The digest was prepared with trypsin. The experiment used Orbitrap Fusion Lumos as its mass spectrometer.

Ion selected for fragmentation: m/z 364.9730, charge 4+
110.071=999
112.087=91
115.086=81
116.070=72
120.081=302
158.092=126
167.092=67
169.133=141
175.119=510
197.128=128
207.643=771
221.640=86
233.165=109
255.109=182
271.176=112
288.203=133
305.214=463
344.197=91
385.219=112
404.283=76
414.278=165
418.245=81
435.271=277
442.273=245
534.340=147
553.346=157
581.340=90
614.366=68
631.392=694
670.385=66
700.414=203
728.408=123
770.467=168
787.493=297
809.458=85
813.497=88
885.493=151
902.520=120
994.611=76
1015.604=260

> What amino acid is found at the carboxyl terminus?
Arginine (R).

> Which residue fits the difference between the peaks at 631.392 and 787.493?
The gap is 156.101, which matches arginine (R), residue mass 156.101.

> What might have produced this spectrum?
[TMTpro]-HLDRPVFLR - high

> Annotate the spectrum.
110.071 (immonium H), 631.392 (y5), 175.119 (y1), 305.214 (tag ion), 120.081 (immonium F), 787.493 (y6), 435.271 (y3), 1015.604 (y8), 442.273 (b1), 770.467 (y6-NH3), 414.278 (a1), 885.493 (y7-NH3), 534.340 (y4), 169.133 (int(PV-CO)), 288.203 (y2), 197.128 (int(PV)), 158.092 (y1-NH3), 902.520 (y7), 385.219 (int(LDR)), 271.176 (y2-NH3), 112.087 (immonium R-NH3), 344.197 (int(PVF)), 221.640 (b1++), 809.458 (b4-NH3), 418.245 (y3-NH3), 614.366 (y5-NH3), 670.385 (b3)

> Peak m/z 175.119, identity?
The ion y1 gives the peak at m/z 175.119; it corresponds to the last residue (R), charge 1+.

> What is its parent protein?
Parafibromin (Cdc73, Q8JZM7), residues 505 to 513.